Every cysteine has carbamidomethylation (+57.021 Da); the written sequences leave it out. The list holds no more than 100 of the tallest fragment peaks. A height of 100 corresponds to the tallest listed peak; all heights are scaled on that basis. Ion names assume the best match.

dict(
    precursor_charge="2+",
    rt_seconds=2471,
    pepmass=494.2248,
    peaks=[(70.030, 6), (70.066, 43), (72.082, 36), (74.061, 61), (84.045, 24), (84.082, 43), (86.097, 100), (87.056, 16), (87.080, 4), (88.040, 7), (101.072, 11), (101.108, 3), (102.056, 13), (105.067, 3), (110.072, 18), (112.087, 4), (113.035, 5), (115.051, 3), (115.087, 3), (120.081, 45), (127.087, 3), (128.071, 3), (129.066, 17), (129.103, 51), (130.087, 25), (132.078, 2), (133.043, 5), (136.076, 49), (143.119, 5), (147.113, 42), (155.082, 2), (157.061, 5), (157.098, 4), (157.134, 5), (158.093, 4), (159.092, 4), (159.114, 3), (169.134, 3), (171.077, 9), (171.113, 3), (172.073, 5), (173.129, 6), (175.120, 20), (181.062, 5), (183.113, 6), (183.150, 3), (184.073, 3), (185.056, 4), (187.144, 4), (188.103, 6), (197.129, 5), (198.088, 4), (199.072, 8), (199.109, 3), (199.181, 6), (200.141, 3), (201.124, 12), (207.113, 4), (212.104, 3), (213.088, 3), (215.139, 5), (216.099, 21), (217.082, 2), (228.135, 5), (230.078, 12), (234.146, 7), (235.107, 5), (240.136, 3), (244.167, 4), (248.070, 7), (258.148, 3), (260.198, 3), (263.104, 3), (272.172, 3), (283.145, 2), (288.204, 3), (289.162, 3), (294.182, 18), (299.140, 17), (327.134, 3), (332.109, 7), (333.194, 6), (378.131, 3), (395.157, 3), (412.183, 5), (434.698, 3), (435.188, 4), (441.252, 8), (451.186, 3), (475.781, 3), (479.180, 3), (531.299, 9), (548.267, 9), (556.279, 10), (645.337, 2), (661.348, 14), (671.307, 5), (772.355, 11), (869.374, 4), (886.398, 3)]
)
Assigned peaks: [(147.113, "y1 +K"), (294.182, "y2 +F"), (441.252, "y3 +F"), (556.279, "y4 +D"), (671.307, "y5 +D"), (772.355, "y6 +T"), (886.398, "y7 +N"), (216.099, "b2 +TN"), (129.103, "y1-H2O"), (130.087, "y1-NH3"), (869.374, "y7-NH3"), (434.698, "y7-H2O++"), (435.188, "y7-NH3++"), (198.088, "b2-H2O"), (199.072, "b2-NH3"), (299.140, "b3-H2O"), (74.061, "a1"), (188.103, "a2"), (332.109, "internal-TDD"), (378.131, "internal-DDF"), (479.180, "internal-TDDF"), (84.082, "Imm-K-NH3"), (87.056, "Imm-N"), (88.040, "Imm-D"), (101.108, "Imm-K"), (120.081, "Imm-F")]
Suggested sequence: TNTDDFFK
Chance of being right: 99%
Next best: none
PTMs: none
Chemical formula: C44H62N10O16
Calculated mass: 986.4345 Da
Share of listed intensity explained: 41%
Backbone bonds with an ion: 7 of 7
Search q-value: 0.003
Residues whose order the peaks leave open: none

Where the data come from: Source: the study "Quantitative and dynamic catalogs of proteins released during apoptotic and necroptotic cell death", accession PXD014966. Organism(s): Homo sapiens. Proteins were proteolysed with trypsin. The fragments were produced by HCD.